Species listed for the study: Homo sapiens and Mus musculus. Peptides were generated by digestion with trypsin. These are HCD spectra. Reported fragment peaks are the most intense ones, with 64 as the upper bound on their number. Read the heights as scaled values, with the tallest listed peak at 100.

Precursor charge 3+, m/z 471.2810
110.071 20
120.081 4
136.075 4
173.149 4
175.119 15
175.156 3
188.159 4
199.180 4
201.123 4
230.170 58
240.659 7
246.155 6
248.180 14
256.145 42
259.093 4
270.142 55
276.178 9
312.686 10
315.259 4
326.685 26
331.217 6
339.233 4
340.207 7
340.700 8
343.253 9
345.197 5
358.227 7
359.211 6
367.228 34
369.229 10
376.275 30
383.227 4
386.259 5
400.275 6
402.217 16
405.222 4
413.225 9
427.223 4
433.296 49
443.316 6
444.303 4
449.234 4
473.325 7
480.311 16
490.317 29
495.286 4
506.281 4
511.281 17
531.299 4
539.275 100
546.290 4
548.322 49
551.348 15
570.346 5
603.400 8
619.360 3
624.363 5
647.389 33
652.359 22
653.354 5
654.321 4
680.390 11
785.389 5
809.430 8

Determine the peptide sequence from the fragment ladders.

A neutral mass of 1410.821 Da follows from the precursor at m/z 471.2810 with charge 3+.

y series, read from the C-terminus, beginning at water plus a proton (19.018):
y1 376.275: +357.257 = K(+229.16)
y2 490.317: +114.042 = N
y3 603.400: +113.083 = L/I
Last y -> MH+ (whole peptide): 808.43 = a gap (residues unknown)

The b ions, taken from the N-terminus, build up from a proton (1.007):
b1 367.228: +366.221 = H with the terminal +229.16
b2 480.311: +113.083 = L/I
b3 551.348: +71.037 = A
b4 680.390: +129.042 = E
b5 809.430: +129.040 = E
Last b -> MH+ - H2O (whole peptide): 584.39 = a gap (residues unknown)

Match: [TMT6plex]-HLAEELNK[TMT6plex], calculated mass 1410.824 Da. Caveat: nothing in these steps tells L from I.

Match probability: 0.99
Assignments: 376.275 = y1+, 490.317 = y2+, 603.400 = y3+, 367.228 = b1+, 480.311 = b2+, 240.659 = b2++, 551.348 = b3+, 276.178 = b3++, 680.390 = b4+, 340.700 = b4++, 809.430 = b5+, 405.222 = b5++, 339.233 = a1+, 110.071 = Imm-H, 230.170 = whole tag